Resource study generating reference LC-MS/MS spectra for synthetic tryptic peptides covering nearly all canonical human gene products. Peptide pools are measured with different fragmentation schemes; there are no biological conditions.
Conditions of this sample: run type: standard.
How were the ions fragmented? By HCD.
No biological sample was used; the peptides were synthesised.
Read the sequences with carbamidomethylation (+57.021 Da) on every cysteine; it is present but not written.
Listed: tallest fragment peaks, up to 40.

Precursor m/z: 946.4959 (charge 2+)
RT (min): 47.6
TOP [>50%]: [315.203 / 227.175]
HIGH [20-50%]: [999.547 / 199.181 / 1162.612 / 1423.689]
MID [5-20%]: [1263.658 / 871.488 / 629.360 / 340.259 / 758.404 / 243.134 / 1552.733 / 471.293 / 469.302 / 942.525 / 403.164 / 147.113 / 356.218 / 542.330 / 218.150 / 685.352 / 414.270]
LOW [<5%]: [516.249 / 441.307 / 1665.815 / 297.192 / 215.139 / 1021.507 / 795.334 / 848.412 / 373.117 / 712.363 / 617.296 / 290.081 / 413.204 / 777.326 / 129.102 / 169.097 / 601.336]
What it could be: {"LLLECTYGALESAGVPAK": "confident, 99%"}
Modifications: only the fixed ones
Molecular formula: C84H138N20O27S
Error: +0.6 ppm
Intensity explained: 94%
Bond coverage: 16 of 17
Neutral mass: 1890.977 Da
Fragment annotation:
y3	315.203
b2	227.175
y11	999.547
a2	199.181
y12	1162.612
y14	1423.689
y13	1263.658
y9	871.488
y7	629.360
b3	340.259
y8	758.404
internal-LE	243.134
y15	1552.733
y5	471.293
b4	469.302
y10	942.525
internal-LEC	403.164
y1	147.113
internal-LLE	356.218
y6	542.330
y2	218.150
y4	414.270
internal-LLEC	516.249
a4	441.307
y16	1665.815
y3-H2O	297.192
internal-LE-CO	215.139
b9	1021.507
b6-H2O	712.363
internal-EC	290.081
y1-H2O	129.102
internal-PA	169.097